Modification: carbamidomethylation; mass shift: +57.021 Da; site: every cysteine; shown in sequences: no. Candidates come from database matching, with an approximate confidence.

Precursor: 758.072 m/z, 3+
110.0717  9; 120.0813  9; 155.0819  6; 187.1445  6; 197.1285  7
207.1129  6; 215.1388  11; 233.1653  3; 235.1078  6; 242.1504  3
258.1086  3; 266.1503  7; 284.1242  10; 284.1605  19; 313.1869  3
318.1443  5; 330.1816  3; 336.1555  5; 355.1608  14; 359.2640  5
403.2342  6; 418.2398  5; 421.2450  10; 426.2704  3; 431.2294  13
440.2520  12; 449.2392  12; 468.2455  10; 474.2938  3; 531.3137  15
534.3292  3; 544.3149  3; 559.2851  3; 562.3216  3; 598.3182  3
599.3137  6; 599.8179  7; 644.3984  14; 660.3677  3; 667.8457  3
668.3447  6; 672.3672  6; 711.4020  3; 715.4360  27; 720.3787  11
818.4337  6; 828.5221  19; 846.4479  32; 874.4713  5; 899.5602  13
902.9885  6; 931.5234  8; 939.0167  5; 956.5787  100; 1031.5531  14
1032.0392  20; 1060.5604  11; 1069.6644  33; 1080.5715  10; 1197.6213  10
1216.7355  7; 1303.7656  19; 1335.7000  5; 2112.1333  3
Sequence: IPGEALPFIHHELSALEAATR, very strong
Molecular formula: C103H162N28O30; Protein: Oxidative stress-induced growth inhibitor 1 (OSGIN1, Q9UJX0); Position in protein: 257-277; Organism: Homo sapiens; Measured neutral mass: 2271.194 Da; Order not fixed by the main ion series: G3-A5, P7-I9, S14-A15, L16-E17, A18-R21
Peak identities:
y(4) 418.24
y(6) 660.37
y(8) 818.43
y(9) 931.52
y(10) 1060.56
y(11) 1197.62
y(11)^2 599.31
y(12)^2 667.85
y(15)^2 846.45
y(16)^2 902.99
y(19)^2 1031.55
y(20)^3 720.38
b(5) 468.25
y(3)-NH3 330.18
a(5) 440.25
internal GEA 258.11
internal PGE 284.12
internal PGEA 355.16
immonium H 110.07
immonium F 120.08
y(11)^2 13C 599.82

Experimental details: The sample was sourced from Homo sapiens. Spectra were acquired by HCD fragmentation.